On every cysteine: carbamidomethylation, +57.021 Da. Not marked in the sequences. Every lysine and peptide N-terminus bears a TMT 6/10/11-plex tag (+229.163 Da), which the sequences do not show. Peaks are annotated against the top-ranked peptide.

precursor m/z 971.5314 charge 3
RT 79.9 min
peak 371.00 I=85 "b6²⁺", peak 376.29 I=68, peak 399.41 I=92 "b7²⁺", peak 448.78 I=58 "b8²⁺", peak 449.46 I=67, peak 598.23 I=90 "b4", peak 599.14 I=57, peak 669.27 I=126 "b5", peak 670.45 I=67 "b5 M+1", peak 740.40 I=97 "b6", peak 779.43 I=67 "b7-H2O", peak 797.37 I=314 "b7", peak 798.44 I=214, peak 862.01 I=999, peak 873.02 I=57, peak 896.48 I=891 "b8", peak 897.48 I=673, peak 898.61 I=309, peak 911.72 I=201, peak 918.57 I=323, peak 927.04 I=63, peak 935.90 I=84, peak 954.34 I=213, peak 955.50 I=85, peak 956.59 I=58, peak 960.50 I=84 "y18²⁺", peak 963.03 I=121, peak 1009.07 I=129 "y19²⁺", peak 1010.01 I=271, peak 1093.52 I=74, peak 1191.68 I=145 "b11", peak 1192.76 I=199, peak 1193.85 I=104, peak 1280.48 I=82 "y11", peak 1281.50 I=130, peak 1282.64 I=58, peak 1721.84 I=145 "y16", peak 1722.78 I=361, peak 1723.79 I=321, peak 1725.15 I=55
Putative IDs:
1. AIAIAAGVPVVPGTDAPITSLHEAHEF: 0.90
PTMs: only the fixed ones | Calculated mass: 2911.5646 Da | Precursor mass error: +2.6 ppm | Intensity explained: 32% | Cleavages seen: 8 of 26 | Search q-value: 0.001 | Specificity: one end was not made by the enzyme | Order taken from the database: A1-I4, P12-A16, P17-F27

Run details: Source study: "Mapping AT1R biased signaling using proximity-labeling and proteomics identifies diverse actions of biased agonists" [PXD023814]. The specimen is from Homo sapiens. The study maps proteins near the angiotensin II type 1 receptor (AT1R) after stimulation with six ligands of different bias (full agonist, partial agonist, G protein-biased and beta-arrestin-biased agonists) at 90 s, 10 min and 60 min, using APEX peroxidase proximity labeling in receptor-overexpressing cells. Biotinylated proteins were enriched and quantified by multiplexed TMT proteomics, with four independent experiments per time point. Recorded for this sample: material: cells (streptavidin-enriched proximity-labeled proteins); genotype: doxycycline-inducible AT1R-APEX overexpression; extract: biotin-streptavidin enrichment; method: TMT multiplexed labeling, Orbitrap. Digested with trypsin. Fragmentation = CID. Fragments were measured at unit resolution, so match them within 0.5 m/z.